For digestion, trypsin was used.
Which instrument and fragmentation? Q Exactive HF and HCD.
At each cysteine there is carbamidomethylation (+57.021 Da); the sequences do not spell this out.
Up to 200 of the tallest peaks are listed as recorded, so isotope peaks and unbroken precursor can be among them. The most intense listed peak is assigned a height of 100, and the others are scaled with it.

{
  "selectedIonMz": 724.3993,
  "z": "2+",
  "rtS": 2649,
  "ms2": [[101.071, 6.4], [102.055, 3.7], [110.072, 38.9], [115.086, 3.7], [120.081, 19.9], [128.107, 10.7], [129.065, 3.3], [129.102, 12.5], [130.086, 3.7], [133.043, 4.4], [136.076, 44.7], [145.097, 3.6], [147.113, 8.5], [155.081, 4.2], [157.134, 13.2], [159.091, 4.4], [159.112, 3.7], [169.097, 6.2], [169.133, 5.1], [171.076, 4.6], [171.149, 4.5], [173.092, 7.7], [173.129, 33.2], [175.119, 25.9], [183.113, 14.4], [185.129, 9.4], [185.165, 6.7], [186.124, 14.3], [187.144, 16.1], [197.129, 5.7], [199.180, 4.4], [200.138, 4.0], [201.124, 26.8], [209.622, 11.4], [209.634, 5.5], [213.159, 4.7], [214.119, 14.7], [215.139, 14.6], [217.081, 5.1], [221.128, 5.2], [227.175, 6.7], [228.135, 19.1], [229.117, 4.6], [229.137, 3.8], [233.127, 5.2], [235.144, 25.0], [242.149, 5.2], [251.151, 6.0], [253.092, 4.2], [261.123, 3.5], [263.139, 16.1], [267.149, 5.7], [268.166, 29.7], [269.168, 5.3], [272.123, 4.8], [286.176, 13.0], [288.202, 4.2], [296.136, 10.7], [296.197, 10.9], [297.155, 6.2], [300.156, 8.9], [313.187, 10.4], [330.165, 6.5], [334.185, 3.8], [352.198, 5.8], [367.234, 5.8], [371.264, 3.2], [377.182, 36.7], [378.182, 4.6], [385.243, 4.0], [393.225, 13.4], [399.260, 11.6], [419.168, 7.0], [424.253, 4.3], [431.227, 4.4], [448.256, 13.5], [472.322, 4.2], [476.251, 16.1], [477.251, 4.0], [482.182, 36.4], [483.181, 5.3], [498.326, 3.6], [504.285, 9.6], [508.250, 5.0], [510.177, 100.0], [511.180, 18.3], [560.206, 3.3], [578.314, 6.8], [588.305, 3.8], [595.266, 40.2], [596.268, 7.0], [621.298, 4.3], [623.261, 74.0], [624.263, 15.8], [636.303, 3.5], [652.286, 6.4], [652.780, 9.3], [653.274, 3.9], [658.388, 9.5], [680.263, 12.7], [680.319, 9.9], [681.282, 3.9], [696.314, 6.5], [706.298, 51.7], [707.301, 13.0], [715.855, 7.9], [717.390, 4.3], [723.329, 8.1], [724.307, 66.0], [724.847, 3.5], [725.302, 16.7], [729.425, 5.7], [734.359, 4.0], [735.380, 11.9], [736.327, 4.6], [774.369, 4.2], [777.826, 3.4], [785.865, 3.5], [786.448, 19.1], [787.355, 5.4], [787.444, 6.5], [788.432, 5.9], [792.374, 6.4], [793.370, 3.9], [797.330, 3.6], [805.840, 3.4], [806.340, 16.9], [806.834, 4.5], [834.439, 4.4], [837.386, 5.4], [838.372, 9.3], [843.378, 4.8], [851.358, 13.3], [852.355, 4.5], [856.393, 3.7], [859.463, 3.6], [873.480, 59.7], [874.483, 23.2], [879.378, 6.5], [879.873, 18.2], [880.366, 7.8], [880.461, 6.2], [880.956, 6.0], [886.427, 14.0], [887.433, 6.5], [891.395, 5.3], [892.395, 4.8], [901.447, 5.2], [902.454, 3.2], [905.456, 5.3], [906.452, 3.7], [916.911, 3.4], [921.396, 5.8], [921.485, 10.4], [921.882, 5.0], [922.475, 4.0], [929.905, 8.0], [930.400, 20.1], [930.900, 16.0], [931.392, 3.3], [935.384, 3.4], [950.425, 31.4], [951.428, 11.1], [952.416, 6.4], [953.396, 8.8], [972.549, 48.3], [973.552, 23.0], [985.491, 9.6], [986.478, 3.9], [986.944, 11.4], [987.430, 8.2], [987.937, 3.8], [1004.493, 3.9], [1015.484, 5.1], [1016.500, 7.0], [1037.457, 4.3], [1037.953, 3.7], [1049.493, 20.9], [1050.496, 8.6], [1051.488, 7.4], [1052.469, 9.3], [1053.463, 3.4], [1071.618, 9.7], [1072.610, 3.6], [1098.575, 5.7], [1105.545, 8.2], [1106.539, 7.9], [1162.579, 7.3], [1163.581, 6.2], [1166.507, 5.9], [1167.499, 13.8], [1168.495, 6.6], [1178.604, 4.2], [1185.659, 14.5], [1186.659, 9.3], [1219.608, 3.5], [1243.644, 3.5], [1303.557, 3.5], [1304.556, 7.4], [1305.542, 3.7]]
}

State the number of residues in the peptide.
Number of residues: 14.

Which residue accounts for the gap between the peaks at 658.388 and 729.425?
Between the peaks lies a gap of 71.037, matching alanine (A), for which the residue mass is 71.037.

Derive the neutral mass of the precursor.
The m/z less the proton mass (1.00728), all multiplied by 2, is 1446.784 Da.

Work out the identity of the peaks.
y1 at 175.12; y2 at 288.20; y4 at 472.32; y6 at 658.39; y7 at 729.43; y8 at 786.45; y9 at 873.48; y10 at 972.55; y11 at 1071.62; y12 at 1185.66; b2 at 263.14; b3 at 377.18; b4 at 476.25; a2 at 235.14; a4 at 448.26; VVS-H2O internal at 268.17; VVS internal at 286.18; VNV internal at 313.19; E immonium at 102.06; Y immonium at 136.08; VVS-H2O internal iso1 at 269.17; b3 iso1 at 378.18; b4 iso1 at 477.25; y9 iso1 at 874.48; y10 iso1 at 973.55; y12 iso1 at 1186.66

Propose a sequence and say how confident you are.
{"YVNVVSGAGEALIR": "high, 99%"}

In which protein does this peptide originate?
Response regulator containing a LytTR DNA-binding domain (lytT, Q0K9J1), residues 197 to 210.

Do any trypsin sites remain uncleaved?
Missed sites: 0.